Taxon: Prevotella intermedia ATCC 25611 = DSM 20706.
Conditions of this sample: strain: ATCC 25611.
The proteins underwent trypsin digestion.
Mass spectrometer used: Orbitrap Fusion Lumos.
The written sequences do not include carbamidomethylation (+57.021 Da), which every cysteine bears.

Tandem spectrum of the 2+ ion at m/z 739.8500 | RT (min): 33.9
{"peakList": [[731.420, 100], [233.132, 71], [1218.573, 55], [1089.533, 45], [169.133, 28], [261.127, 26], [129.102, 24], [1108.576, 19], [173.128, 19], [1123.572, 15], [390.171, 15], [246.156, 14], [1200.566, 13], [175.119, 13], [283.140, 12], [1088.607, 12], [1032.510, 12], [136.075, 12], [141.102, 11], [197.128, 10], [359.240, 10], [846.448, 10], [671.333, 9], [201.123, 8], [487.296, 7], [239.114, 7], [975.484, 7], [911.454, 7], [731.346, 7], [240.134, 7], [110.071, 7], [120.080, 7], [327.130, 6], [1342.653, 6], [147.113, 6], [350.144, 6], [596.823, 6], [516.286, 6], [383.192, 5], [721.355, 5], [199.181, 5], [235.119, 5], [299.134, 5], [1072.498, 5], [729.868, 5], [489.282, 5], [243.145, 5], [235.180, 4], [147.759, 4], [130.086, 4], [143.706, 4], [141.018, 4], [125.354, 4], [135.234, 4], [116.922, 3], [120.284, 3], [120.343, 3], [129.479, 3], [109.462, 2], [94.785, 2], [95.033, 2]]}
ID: M[Oxidation]IEGGEDPQFIAR
ID confidence: secure
Other candidates: none found
Precursor error: -1.1 ppm
Intensity explained: 56%
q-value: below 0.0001
Observed mass: 1477.685 Da
Stretches of unproven order: M1-I2, P8-F10
Interpreted peaks:
mz,ion
731.420,y6
233.132,a2
1218.573,y11
1089.533,y10
261.127,b2
390.171,b3
246.156,y2
1200.566,y11-18
175.119,y1
1032.510,y9
197.128,b2-64
359.240,y3
846.448,y7
975.484,y8
120.080,Imm-F
383.192,b4-64
1072.498,y10-17
489.282,y4-17